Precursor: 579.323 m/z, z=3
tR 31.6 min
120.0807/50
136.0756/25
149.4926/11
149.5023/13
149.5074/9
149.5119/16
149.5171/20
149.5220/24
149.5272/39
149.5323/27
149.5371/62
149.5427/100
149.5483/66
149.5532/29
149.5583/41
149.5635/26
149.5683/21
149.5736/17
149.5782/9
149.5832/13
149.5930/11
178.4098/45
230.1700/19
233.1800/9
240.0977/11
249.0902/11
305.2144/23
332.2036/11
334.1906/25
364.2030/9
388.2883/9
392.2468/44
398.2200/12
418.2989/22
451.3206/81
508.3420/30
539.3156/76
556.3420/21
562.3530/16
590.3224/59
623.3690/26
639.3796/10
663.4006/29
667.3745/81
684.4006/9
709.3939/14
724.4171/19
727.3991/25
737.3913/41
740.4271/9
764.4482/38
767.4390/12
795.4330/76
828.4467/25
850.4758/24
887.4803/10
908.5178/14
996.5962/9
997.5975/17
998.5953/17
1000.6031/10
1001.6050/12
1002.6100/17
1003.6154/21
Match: (+304.21)-SFQQLTM(+15.99)EK(+304.21) [very strong, 99%]
Monoisotopic mass: 1734.9472 Da
Matched intensity: 40%
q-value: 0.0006
Source protein: Transforming acidic coiled-coil-containing protein 1 (TACC1, O75410)
Location: 666-674
Taxon: Homo sapiens
Precursor neutral mass: 1734.947 Da
Fragment ions:
120.0807/50 = imm. F
136.0756/25 = unknown
149.4926/11 = unknown
149.5023/13 = unknown
149.5074/9 = unknown
149.5119/16 = unknown
149.5171/20 = unknown
149.5220/24 = unknown
149.5272/39 = unknown
149.5323/27 = unknown
149.5371/62 = unknown
149.5427/100 = unknown
149.5483/66 = unknown
149.5532/29 = unknown
149.5583/41 = unknown
149.5635/26 = unknown
149.5683/21 = unknown
149.5736/17 = unknown
149.5782/9 = unknown
149.5832/13 = unknown
149.5930/11 = unknown
178.4098/45 = unknown
230.1700/19 = unknown
233.1800/9 = unknown
240.0977/11 = unknown
249.0902/11 = unknown
305.2144/23 = whole tag
332.2036/11 = y3-64^2
334.1906/25 = unknown
364.2030/9 = y3^2
388.2883/9 = unknown
392.2468/44 = b1
398.2200/12 = unknown
418.2989/22 = unknown
451.3206/81 = y1
508.3420/30 = unknown
539.3156/76 = b2
556.3420/21 = unknown
562.3530/16 = y2-18
590.3224/59 = y7-18^2
623.3690/26 = unknown
639.3796/10 = a3
663.4006/29 = y3-64
667.3745/81 = b3
684.4006/9 = unknown
709.3939/14 = y3-18
724.4171/19 = unknown
727.3991/25 = y3
737.3913/41 = unknown
740.4271/9 = unknown
764.4482/38 = y4-64
767.4390/12 = a4
795.4330/76 = b4
828.4467/25 = y4
850.4758/24 = unknown
887.4803/10 = unknown
908.5178/14 = b5
996.5962/9 = unknown
997.5975/17 = unknown
998.5953/17 = unknown
1000.6031/10 = unknown
1001.6050/12 = unknown
1002.6100/17 = unknown
1003.6154/21 = unknown

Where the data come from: The analysed material came from Homo sapiens. Sample conditions: strain: HCT116; material: cell lysate; extract: soluble fraction after 48-58 °C heat gradient; multiplexed treatments: water control, O-acetyl-ADP-ribose, ADP-ribose, nicotinamide, NAD, AMP (1 mM each). Proteins were subjected to digestion with trypsin. Acquired on Orbitrap Fusion Lumos with HCD.